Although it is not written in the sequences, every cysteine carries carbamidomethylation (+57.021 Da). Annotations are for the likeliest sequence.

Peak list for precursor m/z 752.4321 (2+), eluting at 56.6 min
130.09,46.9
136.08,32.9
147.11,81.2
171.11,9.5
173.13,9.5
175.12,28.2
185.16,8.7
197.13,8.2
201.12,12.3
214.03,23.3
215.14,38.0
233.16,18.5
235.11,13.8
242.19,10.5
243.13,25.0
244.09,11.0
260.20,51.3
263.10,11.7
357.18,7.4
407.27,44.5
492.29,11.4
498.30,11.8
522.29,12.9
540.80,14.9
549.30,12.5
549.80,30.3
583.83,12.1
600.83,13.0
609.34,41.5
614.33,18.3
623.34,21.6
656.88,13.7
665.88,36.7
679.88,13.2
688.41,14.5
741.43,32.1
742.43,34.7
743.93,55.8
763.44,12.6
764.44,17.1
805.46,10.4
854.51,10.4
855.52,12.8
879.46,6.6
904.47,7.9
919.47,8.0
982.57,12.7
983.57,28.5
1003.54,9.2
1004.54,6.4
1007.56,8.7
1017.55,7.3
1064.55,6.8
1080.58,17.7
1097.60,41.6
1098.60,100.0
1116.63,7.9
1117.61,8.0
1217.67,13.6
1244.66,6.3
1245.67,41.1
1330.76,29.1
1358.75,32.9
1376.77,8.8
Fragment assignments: y1+ +K at 147.11, y2+ +L at 260.20, y3+ +F at 407.27, y4+ +N(deam) at 522.29, y6+ +LQ at 763.44, b2+ +EL at 243.13, b4+ +VR at 498.30, b6+ +KD at 741.43, b7+ +L at 854.51, b8+ +Q at 982.57, b9+ +N(deam) at 1097.60, b9++ at 549.30, b10+ +F at 1244.66, y1-NH3+ at 130.09, y2-H2O+ at 242.19, a2+ at 215.14, internal-DLQ at 357.18
Peptide: ELVRKDLQN(deam)FLK
Certainty: 99%
PTMs: deamidation on N9 | Precursor mass error: +2.6 ppm | Share of listed intensity explained: 34% | Backbone bonds with an ion: 8 of 11 | Source protein: Protein S100-A9 (S100A9, P06702) | Taxon: Homo sapiens | Observed mass: 1502.850 Da | Stretches of unproven order: E1-L2, V3-R4, K5-D6

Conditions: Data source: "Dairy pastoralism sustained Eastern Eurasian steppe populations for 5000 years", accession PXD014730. The sample was sourced from Homo sapiens. Experimental condition: material: dental calculus; extract: demineralized, SP3 protein extraction. Protein digestion was performed with trypsin. The data come from Q Exactive.